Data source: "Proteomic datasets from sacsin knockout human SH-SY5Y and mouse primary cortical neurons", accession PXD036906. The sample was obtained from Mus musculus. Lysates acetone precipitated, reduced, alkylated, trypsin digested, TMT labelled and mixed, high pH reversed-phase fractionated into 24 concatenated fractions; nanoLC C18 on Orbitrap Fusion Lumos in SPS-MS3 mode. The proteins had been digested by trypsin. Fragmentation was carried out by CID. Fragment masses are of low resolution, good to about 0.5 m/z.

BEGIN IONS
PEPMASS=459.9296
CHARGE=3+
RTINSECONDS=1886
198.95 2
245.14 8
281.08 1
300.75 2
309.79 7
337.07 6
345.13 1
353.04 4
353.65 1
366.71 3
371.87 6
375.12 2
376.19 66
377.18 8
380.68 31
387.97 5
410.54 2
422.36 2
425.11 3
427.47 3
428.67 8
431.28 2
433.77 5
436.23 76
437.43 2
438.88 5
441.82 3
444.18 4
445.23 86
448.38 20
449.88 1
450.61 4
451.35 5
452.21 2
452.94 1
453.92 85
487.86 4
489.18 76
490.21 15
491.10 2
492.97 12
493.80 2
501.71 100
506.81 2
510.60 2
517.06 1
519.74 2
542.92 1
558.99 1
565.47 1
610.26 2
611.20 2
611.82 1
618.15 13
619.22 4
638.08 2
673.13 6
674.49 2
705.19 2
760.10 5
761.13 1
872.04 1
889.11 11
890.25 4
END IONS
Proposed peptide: [TMT6plex]-GASNNSEIK[TMT6plex]
Confidence: very strong
Other contenders: -
Modifications: a TMT 6/10/11-plex tag on the N-terminus and a TMT 6/10/11-plex tag on K9; Formula: C52[13C]8H102N14[15N]2O20; Calculated monoisotopic mass: 1376.7665 Da; Bonds covered: 4 of 8; Protein match: Ubiquitin-protein ligase E3A (Ube3a, O08759); Protein's organism: Mus musculus; Precursor neutral mass: 1376.767 Da; Stretches of unproven order: G1-N5
Peak labels:
ion	m/z
y_2++	245.14
b_5++	337.07
y_4++	353.04
y_1+	376.19
y_1+ iso1	377.18
b_6++	380.68
b_7-H2O++	436.23
b_7++ or b_3+	445.23
precursor-H2O+++	453.92
y_2+	489.18
y_2+ iso1	490.21
b_8-H2O++ or b_8-NH3++	492.97
b_8++	501.71
y_3+	618.15
y_3+ iso1	619.22
b_5+	673.13
b_6+	760.10
b_6+ iso1	761.13
b_7+	889.11
b_7+ iso1	890.25